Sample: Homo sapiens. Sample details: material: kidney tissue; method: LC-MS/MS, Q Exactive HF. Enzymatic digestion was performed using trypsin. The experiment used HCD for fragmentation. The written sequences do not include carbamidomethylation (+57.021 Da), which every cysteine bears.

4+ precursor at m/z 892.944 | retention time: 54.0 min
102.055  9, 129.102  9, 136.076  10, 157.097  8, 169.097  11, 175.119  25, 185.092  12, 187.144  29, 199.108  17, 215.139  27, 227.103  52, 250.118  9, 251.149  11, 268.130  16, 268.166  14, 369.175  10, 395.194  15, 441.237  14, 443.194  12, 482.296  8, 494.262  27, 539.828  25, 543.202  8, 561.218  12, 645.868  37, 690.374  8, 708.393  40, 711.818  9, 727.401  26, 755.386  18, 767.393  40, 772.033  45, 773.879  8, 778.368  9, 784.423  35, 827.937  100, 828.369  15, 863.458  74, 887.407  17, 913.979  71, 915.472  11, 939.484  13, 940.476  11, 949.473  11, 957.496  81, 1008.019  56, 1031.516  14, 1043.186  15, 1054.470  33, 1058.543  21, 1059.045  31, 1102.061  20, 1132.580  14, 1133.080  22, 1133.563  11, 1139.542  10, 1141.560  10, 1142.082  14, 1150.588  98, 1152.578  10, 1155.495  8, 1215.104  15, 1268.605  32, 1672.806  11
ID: ITPEPAVSNTEEPSTTSTASNYPDVLTRPSLHR as its M+1 isotope
Conf.: high
Also possible: none in contention
PTMs: none | Elemental formula: C152H243N43O56 | Cleavages seen: 17 of 32 | From protein: Nuclear pore complex protein Nup153 (NUP153, P49790) | Position in protein: 101-133 | Taxon: Homo sapiens | Order not fixed by the main ion series: I1-T2, P3-E4, P5-V7, S8-E11, P23-D24, V25-H32
Peaks accounted for: 102.06 [Imm-E], 136.08 [Imm-Y], 157.10 [internal PS-28], 169.10 [internal PA], 175.12 [y1], 185.09 [internal PS], 187.14 [a2], 199.11 [internal TP], 215.14 [b2], 227.10 [internal PE], 251.15 [internal LH], 268.17 [internal PAV], 395.19 [internal PEPA], 441.24 [b4], 494.26 [internal PEPAV], 539.83 [y9^2], 645.87 [y11^2], 708.39 [b7], 727.40 [y12^2], 767.39 [y21^3], 784.42 [y13^2], 827.94 [y14^2], 863.46 [y15^2], 913.98 [y16^2], 957.50 [y17^2], 1008.02 [y18^2], 1043.19 [y29^3], 1058.54 [y19^2], 1059.05 [y19^2 13C], 1102.06 [y20^2], 1142.08 [y21-17^2], 1150.59 [y21^2], 1215.10 [y22^2], 1268.61 [b12]